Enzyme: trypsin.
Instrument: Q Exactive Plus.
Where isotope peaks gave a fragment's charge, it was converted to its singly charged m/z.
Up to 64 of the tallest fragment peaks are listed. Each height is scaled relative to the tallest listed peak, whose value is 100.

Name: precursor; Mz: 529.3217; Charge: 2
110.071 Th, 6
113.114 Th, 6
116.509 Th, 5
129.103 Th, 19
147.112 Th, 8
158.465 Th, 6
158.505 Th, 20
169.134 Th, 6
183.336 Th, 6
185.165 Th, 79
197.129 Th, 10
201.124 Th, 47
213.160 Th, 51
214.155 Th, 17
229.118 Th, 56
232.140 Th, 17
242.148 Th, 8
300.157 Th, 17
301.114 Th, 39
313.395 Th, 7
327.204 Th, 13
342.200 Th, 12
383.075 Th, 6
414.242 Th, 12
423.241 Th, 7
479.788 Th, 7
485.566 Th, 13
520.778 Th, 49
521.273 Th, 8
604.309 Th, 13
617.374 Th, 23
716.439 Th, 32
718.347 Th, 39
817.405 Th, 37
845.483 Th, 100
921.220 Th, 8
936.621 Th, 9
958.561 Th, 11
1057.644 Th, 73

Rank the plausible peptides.
VLEVSNLRK (confident)

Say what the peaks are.
y1-H2O: 129.103
y1: 147.112
a2: 185.165
b2: 213.160
b3: 342.200
y7-H2O(2+): 414.242
y7(2+): 423.241
y8(2+): 479.788
y5: 617.374
y6: 716.439
y7: 845.483
y8: 958.561

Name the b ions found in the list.
b2 and b3.

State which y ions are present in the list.
y1, y5, y6, y7 and y8.

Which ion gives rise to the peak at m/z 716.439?
Ion y6 is the peak at m/z 716.439: the last 6 residues (VSNLRK), charge 1+.

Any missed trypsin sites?
Missed sites: 1, after R8.